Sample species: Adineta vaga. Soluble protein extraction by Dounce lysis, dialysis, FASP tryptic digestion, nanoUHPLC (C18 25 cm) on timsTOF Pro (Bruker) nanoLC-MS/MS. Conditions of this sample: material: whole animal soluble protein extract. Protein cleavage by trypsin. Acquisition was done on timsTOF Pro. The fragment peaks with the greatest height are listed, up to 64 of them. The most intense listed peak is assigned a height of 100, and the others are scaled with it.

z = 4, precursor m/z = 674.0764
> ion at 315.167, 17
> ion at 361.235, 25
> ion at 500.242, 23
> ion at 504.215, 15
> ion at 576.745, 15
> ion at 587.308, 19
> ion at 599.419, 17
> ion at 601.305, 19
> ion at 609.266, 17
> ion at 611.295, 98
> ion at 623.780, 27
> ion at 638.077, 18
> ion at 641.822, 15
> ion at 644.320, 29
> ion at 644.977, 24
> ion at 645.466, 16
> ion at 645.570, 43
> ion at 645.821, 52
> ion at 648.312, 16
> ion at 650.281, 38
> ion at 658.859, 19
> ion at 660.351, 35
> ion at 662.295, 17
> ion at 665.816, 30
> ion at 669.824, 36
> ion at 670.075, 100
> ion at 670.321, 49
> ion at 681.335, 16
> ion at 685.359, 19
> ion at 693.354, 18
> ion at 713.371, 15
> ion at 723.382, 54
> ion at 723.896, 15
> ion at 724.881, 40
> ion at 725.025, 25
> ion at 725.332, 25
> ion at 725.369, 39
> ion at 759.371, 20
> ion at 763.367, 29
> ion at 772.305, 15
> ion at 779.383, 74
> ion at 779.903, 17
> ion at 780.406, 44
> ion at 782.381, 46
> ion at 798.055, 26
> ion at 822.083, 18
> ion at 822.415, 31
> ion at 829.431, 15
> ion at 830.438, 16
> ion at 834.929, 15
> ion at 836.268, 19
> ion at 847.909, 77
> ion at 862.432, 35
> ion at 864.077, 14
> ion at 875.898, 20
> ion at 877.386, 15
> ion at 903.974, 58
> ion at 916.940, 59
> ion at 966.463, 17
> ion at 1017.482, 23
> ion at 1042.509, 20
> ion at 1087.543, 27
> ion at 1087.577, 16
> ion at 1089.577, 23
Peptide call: NDKYELVHMDEFIDELLREER
Assignment confidence: firm, 99%
Runners-up: none close
Molecular formula: C117H181N31O40S
Error: -1.4 ppm
Matched intensity: 49%
Bond coverage: 11 of 20
Observed mass: 2692.276 Da
Ions assigned: {"500.242": "b8++", "504.215": "b4-NH3+", "611.295": "y14+++", "644.320": "y15+++", "645.570": "y20++++", "645.821": "y20++++ 13C", "650.281": "b5+", "660.351": "y10++", "669.824": "p-NH3++++", "670.075": "p-NH3++++ 13C", "670.321": "p-NH3++++ 13C2", "685.359": "y5-NH3+", "724.881": "y11++", "725.025": "y17+++", "763.367": "b6+", "779.383": "y18+++", "782.381": "y12++", "822.083": "y19+++", "822.415": "y19+++ 13C", "847.909": "y13++", "862.432": "b7+", "1042.509": "y8-NH3+"}